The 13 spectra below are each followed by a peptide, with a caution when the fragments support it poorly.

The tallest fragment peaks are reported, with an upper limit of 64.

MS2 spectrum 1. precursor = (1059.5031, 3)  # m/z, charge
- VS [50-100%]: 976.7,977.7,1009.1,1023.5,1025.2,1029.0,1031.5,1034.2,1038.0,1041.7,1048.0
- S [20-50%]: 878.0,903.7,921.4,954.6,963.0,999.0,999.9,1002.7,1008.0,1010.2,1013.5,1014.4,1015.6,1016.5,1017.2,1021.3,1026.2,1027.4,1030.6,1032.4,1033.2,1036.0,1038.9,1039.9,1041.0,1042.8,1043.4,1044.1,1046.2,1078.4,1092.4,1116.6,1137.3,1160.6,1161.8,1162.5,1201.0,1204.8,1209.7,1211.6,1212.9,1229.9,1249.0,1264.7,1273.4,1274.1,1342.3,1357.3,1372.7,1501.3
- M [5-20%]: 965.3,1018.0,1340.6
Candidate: LLQYLSGQGLSSSSGGSGM(ox)STGGAPDGTSSGISR picked at isotope +1, 85%
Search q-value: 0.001
Explained peaks:
878.0 y20^2+
921.4 y21^2+
965.3 y22^2+
976.7 y10
977.7 y10 isotope
999.0 b21-H2O^2+
1008.0 b21^2+
1137.3 y26^2+
1160.6 b11
1201.0 y27^2+
1229.9 y28^2+
1273.4 y29^2+
1372.7 b30^2+
1501.3 b33^2+

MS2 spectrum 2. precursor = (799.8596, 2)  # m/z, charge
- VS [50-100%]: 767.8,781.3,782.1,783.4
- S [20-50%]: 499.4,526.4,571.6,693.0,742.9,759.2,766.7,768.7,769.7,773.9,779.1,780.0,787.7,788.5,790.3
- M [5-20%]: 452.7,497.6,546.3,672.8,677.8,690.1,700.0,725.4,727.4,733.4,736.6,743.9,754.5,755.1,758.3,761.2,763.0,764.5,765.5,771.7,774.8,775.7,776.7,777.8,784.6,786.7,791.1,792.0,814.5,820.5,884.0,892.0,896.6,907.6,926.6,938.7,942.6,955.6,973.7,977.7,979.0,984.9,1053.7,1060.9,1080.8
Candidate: LTSDEMM(diox)M(ox)LPTGPK, 10%; else LTSDEM(diox)MM(ox)LPTGPK, 10%; else LTSDEM(diox)M(ox)MLPTGPK, 5%
The fragments leave the site open.
Explained peaks under the best match:
452.7 y8-H2O^2+
499.4 y5
546.3 b5
693.0 y12^2+
759.2 y7

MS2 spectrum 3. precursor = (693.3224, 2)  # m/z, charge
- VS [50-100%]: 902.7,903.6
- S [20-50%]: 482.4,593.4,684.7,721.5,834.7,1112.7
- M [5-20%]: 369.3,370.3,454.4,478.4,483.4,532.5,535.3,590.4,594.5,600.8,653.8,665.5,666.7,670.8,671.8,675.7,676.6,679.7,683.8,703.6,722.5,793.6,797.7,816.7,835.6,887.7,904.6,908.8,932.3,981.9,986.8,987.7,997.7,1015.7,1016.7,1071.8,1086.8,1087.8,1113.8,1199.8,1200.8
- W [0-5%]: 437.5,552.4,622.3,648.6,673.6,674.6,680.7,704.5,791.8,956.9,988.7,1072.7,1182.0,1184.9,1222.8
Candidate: WSDYIQDW(diox)IK, 90%
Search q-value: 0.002
Explained peaks:
478.4 y3
552.4 b4
593.4 y4
594.5 y4 isotope
600.8 y9^2+
665.5 b5
684.7 p-H2O^2+
703.6 y5-H2O
721.5 y5
722.5 y5 isotope
793.6 b6
834.7 y6
835.6 y6 isotope
997.7 y7
1112.7 y8
1113.8 y8 isotope
1199.8 y9
1200.8 y9 isotope

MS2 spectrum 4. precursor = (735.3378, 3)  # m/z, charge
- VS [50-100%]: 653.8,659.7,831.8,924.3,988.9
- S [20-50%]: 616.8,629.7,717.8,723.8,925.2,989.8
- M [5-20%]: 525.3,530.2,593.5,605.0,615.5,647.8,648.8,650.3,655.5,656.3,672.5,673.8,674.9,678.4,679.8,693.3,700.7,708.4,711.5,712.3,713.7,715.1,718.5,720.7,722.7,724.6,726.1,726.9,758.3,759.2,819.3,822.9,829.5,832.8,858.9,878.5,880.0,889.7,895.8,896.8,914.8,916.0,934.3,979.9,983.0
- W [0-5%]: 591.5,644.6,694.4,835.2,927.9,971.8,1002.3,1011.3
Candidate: EVEGQM(ox)EEVVFDHLHATAF, 95%
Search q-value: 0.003 | Termini: one end was not made by the enzyme
Explained peaks:
659.7 y17^3+ or y6
758.3 y13^2+
819.3 b7
831.8 y14^2+
895.8 y15^2+
924.3 y16^2+
988.9 y17^2+

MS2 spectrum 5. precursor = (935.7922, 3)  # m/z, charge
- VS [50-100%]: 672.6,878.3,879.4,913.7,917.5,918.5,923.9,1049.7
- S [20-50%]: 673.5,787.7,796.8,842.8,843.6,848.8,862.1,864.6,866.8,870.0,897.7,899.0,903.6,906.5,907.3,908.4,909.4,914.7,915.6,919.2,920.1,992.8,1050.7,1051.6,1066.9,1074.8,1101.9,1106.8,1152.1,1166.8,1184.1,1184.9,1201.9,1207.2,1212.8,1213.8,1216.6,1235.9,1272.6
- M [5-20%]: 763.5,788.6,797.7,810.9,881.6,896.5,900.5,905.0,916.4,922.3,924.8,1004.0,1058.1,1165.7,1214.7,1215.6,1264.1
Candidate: LFIQTM(ox)EIKNENNYDFDPLDVTK picked at isotope +2, 45%; else LFIQTM(ox)EIKN(deam)ENNYDFDPLDVTK picked at isotope +1, 5%; else LFIQTM(ox)EIKNENN(deam)YDFDPLDVTK picked at isotope +1, 5%; else LFIQTM(ox)EIKNEN(deam)NYDFDPLDVTK picked at isotope +1, 5%
The 1 Da shift has two readings: isotope or deamidation.
Explained peaks under the best match:
672.6 y6
673.5 y6 isotope
796.8 b13^2+
842.8 y14^2+
878.3 b14^2+
906.5 y15^2+
992.8 b8
1049.7 y9
1050.7 y9 isotope
1066.9 b17^2+
1212.8 y10
1213.8 y10 isotope
1215.6 y20^2+

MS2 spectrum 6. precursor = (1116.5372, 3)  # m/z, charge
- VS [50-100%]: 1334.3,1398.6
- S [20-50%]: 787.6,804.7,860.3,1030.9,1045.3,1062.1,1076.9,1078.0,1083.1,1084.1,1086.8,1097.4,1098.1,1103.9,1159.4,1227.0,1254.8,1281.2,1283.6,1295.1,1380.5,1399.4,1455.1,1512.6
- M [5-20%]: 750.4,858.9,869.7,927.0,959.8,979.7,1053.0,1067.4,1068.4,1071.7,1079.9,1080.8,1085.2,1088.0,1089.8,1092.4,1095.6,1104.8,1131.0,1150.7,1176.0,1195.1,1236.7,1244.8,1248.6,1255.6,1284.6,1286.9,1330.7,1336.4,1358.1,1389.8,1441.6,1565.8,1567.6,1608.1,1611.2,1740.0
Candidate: VPQNIETGGTVEGN(deam)VDEPEDHVATAPEITEAK, 30%
Explained peaks:
787.6 y7
1030.9 y10
1062.1 y20^2+
1150.7 b22-H2O^2+
1176.0 y22^2+
1195.1 b23^2+
1227.0 y23^2+
1236.7 b24-H2O^2+
1248.6 y12-H2O
1281.2 b25^2+
1283.6 y25^2+
1334.3 y26^2+
1398.6 y27^2+
1455.1 y28^2+
1512.6 y29^2+
1565.8 b30^2+

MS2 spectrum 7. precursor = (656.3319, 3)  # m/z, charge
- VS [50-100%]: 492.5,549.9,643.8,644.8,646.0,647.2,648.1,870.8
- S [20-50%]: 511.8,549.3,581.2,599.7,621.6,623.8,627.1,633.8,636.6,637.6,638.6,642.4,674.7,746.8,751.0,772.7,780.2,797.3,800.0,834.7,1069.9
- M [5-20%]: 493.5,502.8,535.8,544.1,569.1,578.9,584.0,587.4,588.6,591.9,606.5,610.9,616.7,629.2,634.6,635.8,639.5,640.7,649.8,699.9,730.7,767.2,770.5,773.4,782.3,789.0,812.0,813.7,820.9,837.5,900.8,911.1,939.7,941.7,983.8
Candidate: no peptide assigned

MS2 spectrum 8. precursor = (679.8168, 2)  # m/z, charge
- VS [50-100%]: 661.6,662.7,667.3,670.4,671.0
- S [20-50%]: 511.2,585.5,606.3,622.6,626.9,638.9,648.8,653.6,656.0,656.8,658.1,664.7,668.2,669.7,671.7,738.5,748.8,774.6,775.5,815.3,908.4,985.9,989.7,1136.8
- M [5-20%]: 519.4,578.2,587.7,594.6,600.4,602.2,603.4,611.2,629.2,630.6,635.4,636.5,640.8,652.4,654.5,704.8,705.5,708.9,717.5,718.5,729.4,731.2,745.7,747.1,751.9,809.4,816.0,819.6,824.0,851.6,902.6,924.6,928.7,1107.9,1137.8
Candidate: VELDQGPSYFGF, 40%
Explained peaks:
585.5 b5
671.0 p-H2O^2+
717.5 y6
774.6 y7
902.6 y8
989.7 b9
1136.8 b10
1137.8 b10 isotope

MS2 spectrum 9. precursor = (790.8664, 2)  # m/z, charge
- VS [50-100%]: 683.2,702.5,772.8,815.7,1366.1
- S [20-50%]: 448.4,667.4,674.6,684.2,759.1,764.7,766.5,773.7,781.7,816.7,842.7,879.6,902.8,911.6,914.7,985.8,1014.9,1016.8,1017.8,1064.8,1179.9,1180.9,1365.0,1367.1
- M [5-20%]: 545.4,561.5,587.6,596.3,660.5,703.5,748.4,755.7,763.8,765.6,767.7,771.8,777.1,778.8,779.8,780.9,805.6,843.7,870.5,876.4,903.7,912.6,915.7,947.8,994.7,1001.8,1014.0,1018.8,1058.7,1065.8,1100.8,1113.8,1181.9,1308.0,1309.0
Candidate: M(ox)DW(diox)DAVIDAEVLR, 85%
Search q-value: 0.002
Explained peaks:
587.6 y5
596.3 b4
667.4 b5
702.5 y6
703.5 y6 isotope
748.4 b6-H2O
766.5 b6
781.7 p-H2O^2+
815.7 y7
816.7 y7 isotope
879.6 b7
914.7 y8
915.7 y8 isotope
985.8 y9
994.7 b8
1100.8 y10

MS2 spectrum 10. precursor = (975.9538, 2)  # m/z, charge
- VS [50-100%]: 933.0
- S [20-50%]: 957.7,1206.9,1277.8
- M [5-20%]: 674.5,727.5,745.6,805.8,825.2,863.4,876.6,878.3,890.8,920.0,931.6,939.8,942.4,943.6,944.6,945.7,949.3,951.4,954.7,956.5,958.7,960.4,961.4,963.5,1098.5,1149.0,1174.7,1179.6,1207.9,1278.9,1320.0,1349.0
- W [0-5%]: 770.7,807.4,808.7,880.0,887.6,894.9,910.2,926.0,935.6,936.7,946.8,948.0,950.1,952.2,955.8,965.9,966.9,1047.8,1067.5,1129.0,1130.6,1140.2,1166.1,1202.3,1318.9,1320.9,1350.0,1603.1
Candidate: no peptide assigned

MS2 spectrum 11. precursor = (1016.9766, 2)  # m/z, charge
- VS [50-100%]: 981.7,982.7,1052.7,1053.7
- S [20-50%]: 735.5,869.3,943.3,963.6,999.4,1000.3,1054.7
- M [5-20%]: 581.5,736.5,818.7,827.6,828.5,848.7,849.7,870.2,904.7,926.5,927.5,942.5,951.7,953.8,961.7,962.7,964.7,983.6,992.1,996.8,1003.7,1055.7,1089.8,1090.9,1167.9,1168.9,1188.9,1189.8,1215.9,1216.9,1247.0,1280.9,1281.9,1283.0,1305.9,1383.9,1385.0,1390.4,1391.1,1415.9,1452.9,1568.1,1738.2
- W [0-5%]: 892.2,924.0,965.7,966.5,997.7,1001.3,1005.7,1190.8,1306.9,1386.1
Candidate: unassigned

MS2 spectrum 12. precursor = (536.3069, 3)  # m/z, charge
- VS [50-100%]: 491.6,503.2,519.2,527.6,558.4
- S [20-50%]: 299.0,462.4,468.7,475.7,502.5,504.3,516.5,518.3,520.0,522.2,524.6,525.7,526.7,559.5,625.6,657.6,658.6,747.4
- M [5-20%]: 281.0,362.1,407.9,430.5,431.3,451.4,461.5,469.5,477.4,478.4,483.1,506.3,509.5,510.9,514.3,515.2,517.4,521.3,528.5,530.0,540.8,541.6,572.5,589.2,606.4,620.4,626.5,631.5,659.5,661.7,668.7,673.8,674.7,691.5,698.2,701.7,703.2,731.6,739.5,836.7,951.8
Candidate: YKDFAPNLVQGLLK picked at isotope +1, 99%
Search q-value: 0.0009
Explained peaks:
430.5 y4
475.7 b8^2+
491.6 y9^2+
558.4 y5
559.5 y5 isotope
589.2 b10^2+
625.6 b5
626.5 b5 isotope
657.6 y6
658.6 y6 isotope
836.7 b7

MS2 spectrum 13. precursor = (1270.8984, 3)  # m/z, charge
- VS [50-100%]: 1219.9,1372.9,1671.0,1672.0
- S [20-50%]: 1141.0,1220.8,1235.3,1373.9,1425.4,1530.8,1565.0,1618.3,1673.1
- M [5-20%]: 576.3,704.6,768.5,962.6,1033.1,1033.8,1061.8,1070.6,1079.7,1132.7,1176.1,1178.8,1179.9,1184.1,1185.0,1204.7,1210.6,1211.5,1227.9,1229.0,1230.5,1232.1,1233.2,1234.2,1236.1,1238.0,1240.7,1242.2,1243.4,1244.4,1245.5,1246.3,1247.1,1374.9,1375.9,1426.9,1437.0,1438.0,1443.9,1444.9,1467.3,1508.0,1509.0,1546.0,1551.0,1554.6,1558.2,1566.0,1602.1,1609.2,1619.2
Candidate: ISGDDVSELHYQYYPPESQASAPDVVEEQPM(ox)QQG picked at isotope +1, 50%; else ISGDDVSELHYQ(deam)YYPPESQASAPDVVEEQPM(ox)QQG, 15%; else ISGDDVSELHYQYYPPESQ(deam)ASAPDVVEEQPM(ox)QQG, 15%
Explained peaks under the best match:
576.3 y5
704.6 y6
962.6 y8
1061.8 y9
1184.1 b21^2+
1219.9 b22^2+
1372.9 y12
1373.9 y12 isotope
1426.9 y13-NH3
1443.9 y13
1444.9 y13 isotope
1508.0 b13
1509.0 b13 isotope
1530.8 y14
1602.1 y15
1671.0 b14
1672.0 b14 isotope

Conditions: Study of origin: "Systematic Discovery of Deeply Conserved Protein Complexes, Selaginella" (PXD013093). The biological material was derived from Selaginella moellendorffii. Peptides were produced with trypsin as the protease. The instrument in this experiment was Orbitrap Fusion Lumos. Fragment m/z values are accurate only to about 0.5.